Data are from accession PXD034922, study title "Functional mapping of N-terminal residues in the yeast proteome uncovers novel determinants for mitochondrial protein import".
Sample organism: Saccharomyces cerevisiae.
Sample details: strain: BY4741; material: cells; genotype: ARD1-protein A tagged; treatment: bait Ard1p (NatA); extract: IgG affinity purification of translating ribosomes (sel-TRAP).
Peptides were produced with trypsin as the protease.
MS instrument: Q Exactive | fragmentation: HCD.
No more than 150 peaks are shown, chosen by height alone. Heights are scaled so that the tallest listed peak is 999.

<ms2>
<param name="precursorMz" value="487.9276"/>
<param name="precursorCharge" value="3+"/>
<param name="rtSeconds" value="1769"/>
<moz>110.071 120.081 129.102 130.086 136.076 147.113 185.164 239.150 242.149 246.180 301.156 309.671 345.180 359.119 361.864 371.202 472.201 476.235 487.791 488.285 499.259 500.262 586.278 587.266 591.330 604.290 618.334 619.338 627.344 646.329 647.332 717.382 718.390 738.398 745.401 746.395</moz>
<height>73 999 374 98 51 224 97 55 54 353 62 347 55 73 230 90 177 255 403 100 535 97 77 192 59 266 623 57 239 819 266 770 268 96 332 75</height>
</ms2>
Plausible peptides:
- VRDQFVLQDDVK	99%
PTMs: none | Monoisotopic mass: 1460.7623 Da | Backbone bonds with an ion: 8 of 11 | Source protein: Eukaryotic translation initiation factor 3 subunit B (PRT1, P06103) | Taxon: Saccharomyces cerevisiae | Neutral mass: 1460.761 Da | Order taken from the database: V1-D3
Fragment annotation:
120.081 b2-NH3++
129.102 y1-H2O
130.086 y1-NH3
147.113 y1
239.150 b2-NH3
242.149 internal LQ
246.180 y2
359.119 internal QDD
371.202 b3
472.201 internal LQDD
476.235 y4
488.285 internal QFVL
499.259 b4
500.262 b4 13C
586.278 y5-H2O
587.266 y5-NH3
604.290 y5
618.334 a5
619.338 a5 13C
646.329 b5
647.332 b5 13C
717.382 y6
718.390 y6 13C
745.401 b6